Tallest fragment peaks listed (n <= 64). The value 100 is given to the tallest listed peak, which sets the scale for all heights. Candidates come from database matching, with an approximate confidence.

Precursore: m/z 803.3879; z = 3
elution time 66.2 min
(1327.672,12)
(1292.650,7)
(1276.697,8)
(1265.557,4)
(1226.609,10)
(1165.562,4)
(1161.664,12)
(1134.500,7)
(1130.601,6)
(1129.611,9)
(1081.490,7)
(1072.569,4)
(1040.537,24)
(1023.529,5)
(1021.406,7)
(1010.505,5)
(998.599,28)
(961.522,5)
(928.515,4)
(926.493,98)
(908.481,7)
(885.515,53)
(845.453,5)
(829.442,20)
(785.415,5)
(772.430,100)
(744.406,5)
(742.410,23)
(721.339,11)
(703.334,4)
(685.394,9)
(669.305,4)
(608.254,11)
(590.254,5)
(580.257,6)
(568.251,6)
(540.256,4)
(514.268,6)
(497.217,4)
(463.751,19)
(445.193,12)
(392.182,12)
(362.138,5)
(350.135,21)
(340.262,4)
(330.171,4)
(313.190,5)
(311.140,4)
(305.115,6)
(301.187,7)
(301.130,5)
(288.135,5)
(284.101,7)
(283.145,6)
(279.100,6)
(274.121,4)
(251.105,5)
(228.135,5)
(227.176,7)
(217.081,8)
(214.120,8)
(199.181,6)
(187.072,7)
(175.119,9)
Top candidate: DAYFATGQNITWNPSGPSSLGPK (confident)
PTMs: none | Precursor mass error: -1.1 ppm | Explained intensity: 35% | Bond coverage: 10 of 22
Fragment matches:
(1327.672,12) = y13
(1292.650,7) = unknown
(1276.697,8) = unknown
(1265.557,4) = unknown
(1226.609,10) = y12
(1165.562,4) = unknown
(1161.664,12) = unknown
(1134.500,7) = unknown
(1130.601,6) = unknown
(1129.611,9) = unknown
(1081.490,7) = b10
(1072.569,4) = unknown
(1040.537,24) = y11
(1023.529,5) = unknown
(1021.406,7) = unknown
(1010.505,5) = unknown
(998.599,28) = unknown
(961.522,5) = unknown
(928.515,4) = unknown
(926.493,98) = y10
(908.481,7) = y10-H2O
(885.515,53) = unknown
(845.453,5) = unknown
(829.442,20) = y9
(785.415,5) = unknown
(772.430,100) = unknown
(744.406,5) = unknown
(742.410,23) = y8
(721.339,11) = unknown
(703.334,4) = unknown
(685.394,9) = y7
(669.305,4) = unknown
(608.254,11) = unknown
(590.254,5) = unknown
(580.257,6) = unknown
(568.251,6) = unknown
(540.256,4) = unknown
(514.268,6) = unknown
(497.217,4) = unknown
(463.751,19) = y10++
(445.193,12) = unknown
(392.182,12) = unknown
(362.138,5) = unknown
(350.135,21) = b3
(340.262,4) = unknown
(330.171,4) = unknown
(313.190,5) = unknown
(311.140,4) = unknown
(305.115,6) = unknown
(301.187,7) = y3
(301.130,5) = unknown
(288.135,5) = unknown
(284.101,7) = unknown
(283.145,6) = unknown
(279.100,6) = unknown
(274.121,4) = unknown
(251.105,5) = unknown
(228.135,5) = unknown
(227.176,7) = unknown
(217.081,8) = unknown
(214.120,8) = unknown
(199.181,6) = unknown
(187.072,7) = b2
(175.119,9) = unknown

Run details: The biological material was derived from Maribacter sp. MAR_2009_72. Experimental condition: strain: MAR_2009_72 (DSM 29384); material: cells; medium: HaHa_100V with 0.3 g/L casamino acids; treatment: galactose; dose: 2 g/L; time: harvest at OD600 0.25. Digestion was done with trypsin. Spectra were acquired by HCD fragmentation; the instrument was Q Exactive HF.